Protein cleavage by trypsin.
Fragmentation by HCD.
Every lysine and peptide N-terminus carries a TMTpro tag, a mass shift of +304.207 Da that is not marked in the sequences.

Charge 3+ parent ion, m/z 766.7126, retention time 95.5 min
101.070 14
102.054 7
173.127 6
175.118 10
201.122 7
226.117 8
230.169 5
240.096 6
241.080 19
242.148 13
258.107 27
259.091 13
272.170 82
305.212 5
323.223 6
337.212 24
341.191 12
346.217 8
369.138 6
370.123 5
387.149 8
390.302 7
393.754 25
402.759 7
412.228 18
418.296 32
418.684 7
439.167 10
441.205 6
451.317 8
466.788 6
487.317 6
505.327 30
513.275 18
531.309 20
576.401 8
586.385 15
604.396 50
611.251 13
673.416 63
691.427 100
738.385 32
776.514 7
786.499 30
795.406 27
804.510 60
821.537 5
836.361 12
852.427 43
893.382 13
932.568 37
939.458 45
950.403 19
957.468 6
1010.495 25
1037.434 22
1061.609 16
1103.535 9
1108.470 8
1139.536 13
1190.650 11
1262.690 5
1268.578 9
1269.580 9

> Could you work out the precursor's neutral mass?
Using (m/z − 1.00728) × 3, the mass is 2297.116 Da.

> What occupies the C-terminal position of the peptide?
R, that is, arginine.

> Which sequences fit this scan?
ISVSLQEEASGGPQTAS(ph)PR [0.99]

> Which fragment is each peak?
Q immonium 101.070
E immonium 102.054
int(SL-CO) 173.127
y_1 175.118
int(SL) 201.122
int(PQ) 226.117
int(QE-H2O) 240.096
int(EE-H2O) 241.080
int(LQ) 242.148
int(QE) 258.107
int(EE) 259.091
y_2 272.170
whole tag 305.212
y_3-H3PO4 341.191
int(QEE-H2O) 369.138
int(QEE) 387.149
a_1 390.302
y_4-H3PO4 412.228
b_1 418.296
y_7^2 418.684
y_3 439.167
b_2-H2O 487.317
b_2 505.327
y_5-H3PO4 513.275
a_3 576.401
b_3-H2O 586.385
b_3 604.396
y_5 611.251
b_4-H2O 673.416
b_4 691.427
y_7-H3PO4 738.385
a_5 776.514
b_5-H2O 786.499
y_8-H3PO4 795.406
b_5 804.510
y_7 836.361
y_9-H3PO4 852.427
y_8 893.382
b_6 932.568
y_10-H3PO4 939.458
y_9 950.403
y_11-H3PO4 1010.495
y_10 1037.434
b_7 1061.609
y_11 1108.470
y_12-H3PO4 1139.536
b_8 1190.650
y_13-H3PO4 1268.578
y_13-H3PO4 iso1 1269.580